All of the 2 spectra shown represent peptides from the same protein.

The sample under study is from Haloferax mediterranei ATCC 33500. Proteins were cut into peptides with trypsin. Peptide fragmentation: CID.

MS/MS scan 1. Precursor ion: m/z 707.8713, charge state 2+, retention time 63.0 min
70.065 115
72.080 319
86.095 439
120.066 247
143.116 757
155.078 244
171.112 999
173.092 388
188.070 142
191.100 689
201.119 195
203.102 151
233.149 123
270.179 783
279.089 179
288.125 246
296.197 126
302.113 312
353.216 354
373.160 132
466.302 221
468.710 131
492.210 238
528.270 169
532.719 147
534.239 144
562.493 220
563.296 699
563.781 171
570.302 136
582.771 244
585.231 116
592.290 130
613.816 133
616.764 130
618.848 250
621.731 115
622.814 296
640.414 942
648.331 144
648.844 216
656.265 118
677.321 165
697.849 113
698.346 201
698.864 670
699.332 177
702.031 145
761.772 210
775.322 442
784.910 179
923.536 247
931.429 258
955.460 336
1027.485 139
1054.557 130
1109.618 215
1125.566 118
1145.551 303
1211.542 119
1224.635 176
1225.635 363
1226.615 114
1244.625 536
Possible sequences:
#1 AVVTIRPGEWDAT: 0.99
Labelled peaks:
70.065 115 P immonium
72.080 319 V immonium
86.095 439 L/I immonium
120.066 247 y1
143.116 757 a2
155.078 244 unknown
171.112 999 b2
173.092 388 y2-18
188.070 142 unknown
191.100 689 y2
201.119 195 unknown
203.102 151 unknown
233.149 123 unknown
270.179 783 b3
279.089 179 unknown
288.125 246 y3-18
296.197 126 unknown
302.113 312 internal WD
353.216 354 b4-18
373.160 132 unknown
466.302 221 b5-18
468.710 131 unknown
492.210 238 y4
528.270 169 unknown
532.719 147 unknown
534.239 144 unknown
562.493 220 unknown
563.296 699 unknown
563.781 171 unknown
570.302 136 unknown
582.771 244 unknown
585.231 116 internal PGEWD
592.290 130 unknown
613.816 133 y11-18(2+)
616.764 130 unknown
618.848 250 unknown
621.731 115 unknown
622.814 296 y11(2+)
640.414 942 b6
648.331 144 b12(2+)
648.844 216 unknown
656.265 118 internal PGEWDA
677.321 165 unknown
697.849 113 unknown
698.346 201 unknown
698.864 670 parent-18(2+)
699.332 177 unknown
702.031 145 unknown
761.772 210 unknown
775.322 442 y7
784.910 179 unknown
923.536 247 b9
931.429 258 y8
955.460 336 unknown
1027.485 139 y9-17
1054.557 130 unknown
1109.618 215 b10
1125.566 118 unknown
1145.551 303 y10
1211.542 119 unknown
1224.635 176 b11
1225.635 363 unknown
1226.615 114 y11-18
1244.625 536 y11

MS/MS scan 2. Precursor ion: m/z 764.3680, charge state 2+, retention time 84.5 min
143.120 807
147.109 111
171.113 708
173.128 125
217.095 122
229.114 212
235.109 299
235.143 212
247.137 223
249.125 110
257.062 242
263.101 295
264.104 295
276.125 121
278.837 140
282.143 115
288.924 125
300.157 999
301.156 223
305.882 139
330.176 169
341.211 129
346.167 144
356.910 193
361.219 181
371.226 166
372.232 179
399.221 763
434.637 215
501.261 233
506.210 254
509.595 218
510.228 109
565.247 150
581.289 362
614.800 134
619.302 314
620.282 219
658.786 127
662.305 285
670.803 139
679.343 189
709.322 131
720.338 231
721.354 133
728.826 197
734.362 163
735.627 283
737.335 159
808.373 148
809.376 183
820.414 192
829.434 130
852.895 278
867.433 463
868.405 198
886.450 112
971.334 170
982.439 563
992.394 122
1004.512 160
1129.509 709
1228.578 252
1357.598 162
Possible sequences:
#1 AVEVFDFTLDESR: 0.99
Labelled peaks:
143.120 807 a2
147.109 111 unknown
171.113 708 b2
173.128 125 unknown
217.095 122 unknown
229.114 212 unknown
235.109 299 unknown
235.143 212 unknown
247.137 223 unknown
249.125 110 unknown
257.062 242 unknown
263.101 295 internal FD
264.104 295 unknown
276.125 121 unknown
278.837 140 unknown
282.143 115 b3-18
288.924 125 unknown
300.157 999 b3
301.156 223 unknown
305.882 139 unknown
330.176 169 unknown
341.211 129 unknown
346.167 144 unknown
356.910 193 unknown
361.219 181 unknown
371.226 166 a4
372.232 179 unknown
399.221 763 b4
434.637 215 unknown
501.261 233 unknown
506.210 254 y4
509.595 218 unknown
510.228 109 unknown
565.247 150 unknown
581.289 362 unknown
614.800 134 y10(2+)
619.302 314 y5
620.282 219 unknown
658.786 127 unknown
662.305 285 unknown
670.803 139 y11-17(2+)
679.343 189 unknown
709.322 131 unknown
720.338 231 y6
721.354 133 unknown
728.826 197 unknown
734.362 163 unknown
735.627 283 unknown
737.335 159 unknown
808.373 148 b7
809.376 183 unknown
820.414 192 unknown
829.434 130 unknown
852.895 278 unknown
867.433 463 y7
868.405 198 unknown
886.450 112 unknown
971.334 170 unknown
982.439 563 y8
992.394 122 unknown
1004.512 160 b9-18
1129.509 709 y9
1228.578 252 y10
1357.598 162 y11

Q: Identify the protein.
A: Electron transfer flavoprotein alpha-subunit (etfA, I3R1B9).

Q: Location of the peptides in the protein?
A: AVVTIRPGEWDAT (149-161), AVEVFDFTLDESR (168-180).

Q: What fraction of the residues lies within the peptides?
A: Residue count: 26 covered of 317 total (8%).